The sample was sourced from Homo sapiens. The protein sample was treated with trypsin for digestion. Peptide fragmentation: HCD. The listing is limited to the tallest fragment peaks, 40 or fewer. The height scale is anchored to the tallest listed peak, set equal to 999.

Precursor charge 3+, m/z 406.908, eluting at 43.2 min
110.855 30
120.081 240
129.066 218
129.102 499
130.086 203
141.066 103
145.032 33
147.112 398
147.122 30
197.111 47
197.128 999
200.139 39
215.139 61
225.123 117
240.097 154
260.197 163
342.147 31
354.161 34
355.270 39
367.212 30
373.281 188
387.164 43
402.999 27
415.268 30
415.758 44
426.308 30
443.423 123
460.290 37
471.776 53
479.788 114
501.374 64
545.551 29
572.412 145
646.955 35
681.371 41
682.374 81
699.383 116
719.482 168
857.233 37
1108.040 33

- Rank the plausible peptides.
  ELEQFAKLLK 99%

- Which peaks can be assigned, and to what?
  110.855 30 n/a
120.081 240 immonium F
129.066 218 n/a
129.102 499 y1-H2O
130.086 203 y1-NH3
141.066 103 n/a
145.032 33 n/a
147.112 398 y1
147.122 30 n/a
197.111 47 n/a
197.128 999 n/a
200.139 39 n/a
215.139 61 a2
225.123 117 b2-H2O
240.097 154 n/a
260.197 163 y2
342.147 31 n/a
354.161 34 n/a
355.270 39 y3-H2O
367.212 30 n/a
373.281 188 y3
387.164 43 n/a
402.999 27 n/a
415.268 30 n/a
415.758 44 y7-NH3++
426.308 30 int AKLL
443.423 123 n/a
460.290 37 int FAKL
471.776 53 n/a
479.788 114 y8-H2O++
501.374 64 y4
545.551 29 n/a
572.412 145 y5
646.955 35 n/a
681.371 41 n/a
682.374 81 n/a
699.383 116 n/a
719.482 168 y6
857.233 37 n/a
1108.040 33 n/a

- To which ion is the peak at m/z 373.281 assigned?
  The peak at m/z 373.281 belongs to y3, i.e. the last 3 residues (LLK), charge 1+.

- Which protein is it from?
  POU domain, class 5, transcription factor 1 (POU5F1, Q01860), residues 145 to 154 (other genes whose proteins hold it: 1).